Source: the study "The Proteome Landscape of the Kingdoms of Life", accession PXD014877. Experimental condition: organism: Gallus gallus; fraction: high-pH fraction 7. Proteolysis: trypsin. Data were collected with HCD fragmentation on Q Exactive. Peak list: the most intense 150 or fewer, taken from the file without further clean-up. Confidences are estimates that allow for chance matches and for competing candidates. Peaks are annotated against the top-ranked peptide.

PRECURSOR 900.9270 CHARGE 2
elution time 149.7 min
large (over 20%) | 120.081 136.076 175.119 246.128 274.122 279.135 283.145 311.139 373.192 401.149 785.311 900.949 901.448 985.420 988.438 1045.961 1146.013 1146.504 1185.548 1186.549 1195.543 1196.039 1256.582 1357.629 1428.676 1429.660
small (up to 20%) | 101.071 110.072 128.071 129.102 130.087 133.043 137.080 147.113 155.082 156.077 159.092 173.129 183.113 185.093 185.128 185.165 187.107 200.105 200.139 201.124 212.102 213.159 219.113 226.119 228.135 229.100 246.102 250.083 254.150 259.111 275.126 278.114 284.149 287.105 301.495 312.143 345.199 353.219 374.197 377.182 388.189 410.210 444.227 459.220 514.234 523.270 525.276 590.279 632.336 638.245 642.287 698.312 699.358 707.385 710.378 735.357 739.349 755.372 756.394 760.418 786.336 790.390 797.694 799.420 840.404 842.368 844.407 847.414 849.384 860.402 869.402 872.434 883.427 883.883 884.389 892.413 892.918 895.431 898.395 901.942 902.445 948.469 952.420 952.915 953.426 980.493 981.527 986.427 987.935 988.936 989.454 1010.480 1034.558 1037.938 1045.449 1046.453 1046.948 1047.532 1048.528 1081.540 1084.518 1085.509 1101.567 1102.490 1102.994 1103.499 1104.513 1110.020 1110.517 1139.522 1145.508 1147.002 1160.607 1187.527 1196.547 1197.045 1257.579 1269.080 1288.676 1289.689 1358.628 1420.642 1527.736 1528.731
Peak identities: 147.113 [y1 +K] | 638.245 [y5] | 785.311 [y6 +F] | 898.395 [y7 +I] | 985.420 [y8 +S] | 1185.548 [y10 +TV] | 1256.582 [y11 +A] | 1357.629 [y12 +T] | 1428.676 [y13 +A] | 1527.736 [y14 +V] | 274.122 [b2 +C(+57.02)L] | 373.192 [b3 +V] | 444.227 [b4 +A] | 129.102 [y1-H2O] | 130.087 [y1-NH3] | 755.372 [y14-H2O 2+] | 699.358 [b7-H2O] | 133.043 [a1] | 246.128 [a2] | 345.199 [a3] | 892.413 [parent-NH3 2+] | 120.081 [immonium F] | 275.126 [b2 M+1] | 374.197 [b3 M+1] | 892.918 [parent-NH3 2+ M+1] | 986.427 [y8 M+1] | 1186.549 [y10 M+1] | 1257.579 [y11 M+1] | 1358.628 [y12 M+1] | 1528.731 [y14 M+1]
First choice: C(+57.02)LVATATVSIFSEC(+57.02)DK (very strong)
Modifications: carbamidomethylation on C1 and carbamidomethylation on C14; Chemical formula: C76H125N19O27S2; Monoisotopic mass: 1799.8434 Da; Precursor error: -2.2 ppm; Cleavages seen: 10 of 15; Source protein: Exosome complex component 10 (EXOSC10, A0A8V0ZSG2); Organism: Gallus gallus; Precursor neutral mass: 1799.839 Da; Residues the ladder does not order: C1-L2, T7-V8, S12-D15